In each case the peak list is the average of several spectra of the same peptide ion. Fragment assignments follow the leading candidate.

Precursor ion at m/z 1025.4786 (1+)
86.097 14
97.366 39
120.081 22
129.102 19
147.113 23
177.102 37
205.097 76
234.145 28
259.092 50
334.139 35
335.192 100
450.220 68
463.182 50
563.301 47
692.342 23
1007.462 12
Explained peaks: 147.113 [y1 +K] | 234.145 [y2 +S] | 335.192 [y3 +T] | 450.220 [y4 +D] | 563.301 [y5 +L] | 692.342 [y6 +E] | 205.097 [b2 +GF] | 334.139 [b3 +E] | 463.182 [b4 +E] | 129.102 [y1-H2O] | 177.102 [a2] | 1007.462 [prec-H2O] | 259.092 [internal-EE] | 86.097 [L/I immonium] | 120.081 [F immonium]
Proposed peptide: GFEELDTSK, 0.99
Calculated monoisotopic mass: 1024.4713 Da | Intensity explained: 94% | Protein's organism: Escherichia coli | Stretches of unproven order: G1-F2

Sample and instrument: Sampled organism(s): Escherichia coli. Fragmentation was carried out by HCD.